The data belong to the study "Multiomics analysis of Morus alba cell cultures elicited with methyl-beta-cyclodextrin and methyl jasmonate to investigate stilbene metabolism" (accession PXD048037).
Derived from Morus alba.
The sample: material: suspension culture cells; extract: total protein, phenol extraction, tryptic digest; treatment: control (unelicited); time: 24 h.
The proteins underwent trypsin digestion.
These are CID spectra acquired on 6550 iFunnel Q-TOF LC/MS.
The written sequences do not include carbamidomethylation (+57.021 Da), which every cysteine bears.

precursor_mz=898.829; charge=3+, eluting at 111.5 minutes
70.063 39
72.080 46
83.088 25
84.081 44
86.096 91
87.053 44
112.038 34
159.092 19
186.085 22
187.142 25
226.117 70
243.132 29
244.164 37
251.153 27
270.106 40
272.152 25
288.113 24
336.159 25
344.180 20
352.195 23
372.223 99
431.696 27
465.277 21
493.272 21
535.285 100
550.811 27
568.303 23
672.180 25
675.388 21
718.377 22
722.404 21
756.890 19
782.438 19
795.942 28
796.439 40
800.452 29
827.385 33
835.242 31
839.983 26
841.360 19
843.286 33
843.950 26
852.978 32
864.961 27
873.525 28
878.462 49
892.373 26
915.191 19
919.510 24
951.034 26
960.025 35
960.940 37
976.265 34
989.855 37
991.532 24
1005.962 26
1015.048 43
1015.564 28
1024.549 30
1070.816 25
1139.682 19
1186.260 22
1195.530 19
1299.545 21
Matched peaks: [(70.063, "P immonium"), (72.080, "V immonium"), (84.081, "K-NH3 immonium"), (86.096, "L/I immonium"), (251.153, "b2"), (344.180, "TLE internal"), (352.195, "b3"), (372.223, "y3"), (465.277, "b4"), (535.285, "y4"), (550.811, "b11++"), (722.404, "b14-H2O++"), (795.942, "b15++"), (796.439, "b15++ 13C"), (878.462, "y7"), (991.532, "y8"), (1015.048, "b19-H2O++")]
Possible sequences:
1. HLTLPSPPTGVFTLEILTEIYPQK | probable
Formula: C127H200N28O36 | Share of listed intensity explained: 36% | Backbone bonds with an ion: 9 of 23 | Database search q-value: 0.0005 | Protein: Aminopeptidase N (L484_024255, W9QHB9) | Residues: 151-174 | Neutral mass: 2693.465 Da | Order not shown by the fragments: H1-L2, P5-V11, F12-E15, T18-I20, P22-K24